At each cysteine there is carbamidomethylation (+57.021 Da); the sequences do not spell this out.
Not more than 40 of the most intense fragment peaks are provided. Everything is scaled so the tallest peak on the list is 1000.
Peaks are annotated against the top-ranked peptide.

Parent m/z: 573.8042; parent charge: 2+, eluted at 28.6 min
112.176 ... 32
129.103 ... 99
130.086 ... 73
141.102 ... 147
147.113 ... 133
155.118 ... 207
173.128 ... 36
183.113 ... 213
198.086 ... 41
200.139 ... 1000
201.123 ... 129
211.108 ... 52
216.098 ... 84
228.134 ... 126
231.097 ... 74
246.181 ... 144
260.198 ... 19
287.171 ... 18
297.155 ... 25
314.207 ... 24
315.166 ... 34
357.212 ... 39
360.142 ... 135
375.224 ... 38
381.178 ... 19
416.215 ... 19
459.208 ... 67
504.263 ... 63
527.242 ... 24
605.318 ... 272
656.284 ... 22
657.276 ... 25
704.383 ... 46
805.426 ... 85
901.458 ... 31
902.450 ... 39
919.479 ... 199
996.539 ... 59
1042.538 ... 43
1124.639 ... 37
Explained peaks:
147.113 y1
246.181 y2
375.224 y3
504.263 y4
605.318 y5
704.383 y6
805.426 y7
919.479 y8
228.134 b2
129.103 y1-H2O
130.086 y1-NH3
357.212 y3-H2O
901.458 y8-H2O
902.450 y8-NH3
211.108 b2-NH3
200.139 a2
173.128 internal-TV-CO
183.113 internal-TV-H2O
198.086 internal-NT-H2O
201.123 internal-TV
216.098 internal-NT
231.097 internal-TE
297.155 internal-NTV-H2O
315.166 internal-NTV
360.142 internal-TEE
416.215 internal-NTVT
459.208 internal-VTEE
Proposed peptide: NINTVTEEVK [confident]
Monoisotopic mass: 1145.5928 Da
Precursor error: +0.9 ppm
Matched intensity: 83%
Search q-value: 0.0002

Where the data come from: Conditions of this sample: organism: Treponema pedis; material: cell pellet. The proteins were cleaved with trypsin. MS instrument: Q Exactive.